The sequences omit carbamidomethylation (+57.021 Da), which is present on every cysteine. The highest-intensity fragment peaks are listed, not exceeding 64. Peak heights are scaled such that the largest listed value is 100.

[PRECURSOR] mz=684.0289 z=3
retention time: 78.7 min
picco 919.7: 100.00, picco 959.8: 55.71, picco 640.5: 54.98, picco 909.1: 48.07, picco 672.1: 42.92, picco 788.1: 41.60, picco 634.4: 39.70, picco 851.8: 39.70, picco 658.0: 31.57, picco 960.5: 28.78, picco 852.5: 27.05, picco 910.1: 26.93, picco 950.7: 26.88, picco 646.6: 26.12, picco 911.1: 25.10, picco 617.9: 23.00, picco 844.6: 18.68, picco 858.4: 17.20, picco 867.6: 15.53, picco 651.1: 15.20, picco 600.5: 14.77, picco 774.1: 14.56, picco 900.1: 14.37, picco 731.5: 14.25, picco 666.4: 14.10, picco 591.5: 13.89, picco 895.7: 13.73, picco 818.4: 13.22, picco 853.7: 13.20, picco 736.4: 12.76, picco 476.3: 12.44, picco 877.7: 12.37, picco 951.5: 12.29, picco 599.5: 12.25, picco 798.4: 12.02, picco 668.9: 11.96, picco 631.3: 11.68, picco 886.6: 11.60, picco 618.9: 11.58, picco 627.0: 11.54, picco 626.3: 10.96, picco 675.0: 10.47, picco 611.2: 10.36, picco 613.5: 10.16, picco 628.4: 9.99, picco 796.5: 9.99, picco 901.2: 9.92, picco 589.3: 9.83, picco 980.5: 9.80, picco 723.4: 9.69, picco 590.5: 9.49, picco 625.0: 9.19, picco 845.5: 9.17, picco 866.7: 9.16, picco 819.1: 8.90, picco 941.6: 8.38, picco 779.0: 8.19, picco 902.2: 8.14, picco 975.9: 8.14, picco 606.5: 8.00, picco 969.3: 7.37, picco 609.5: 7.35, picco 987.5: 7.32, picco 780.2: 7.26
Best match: VISDRKELEEDFIKSEL 0.99
Formula: C90H148N22O32 | Calculated mass: 2049.0630 Da | Matched intensity: 37% | Protein: Coactosin-like protein (COTL1, Q14019) | Protein positions: 113-129 | Taxon: Homo sapiens
Annotated peaks: 476.3 = y4 | 589.3 = y5 | 600.5 = b10(2+) | 640.5 = b16(3+) | 658.0 = b11(2+) | 731.5 = b12(2+) or y12-H2O(2+) | 736.4 = y6 | 788.1 = b13(2+) | 818.4 = y13(2+) | 851.8 = b14(2+) or y7 | 895.7 = b15(2+) | 919.7 = y15(2+) | 941.6 = b8 | 959.8 = b16(2+) | 980.5 = y8

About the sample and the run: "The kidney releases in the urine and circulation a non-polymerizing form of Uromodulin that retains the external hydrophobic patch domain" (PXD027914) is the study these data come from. The material is from Homo sapiens. Conditions of this sample: method: Orbitrap Fusion Lumos, chymotrypsin digest, CID. Enzyme used for proteolysis: chymotrypsin. How were the ions fragmented? By CID. Fragment m/z values are accurate only to about 0.5.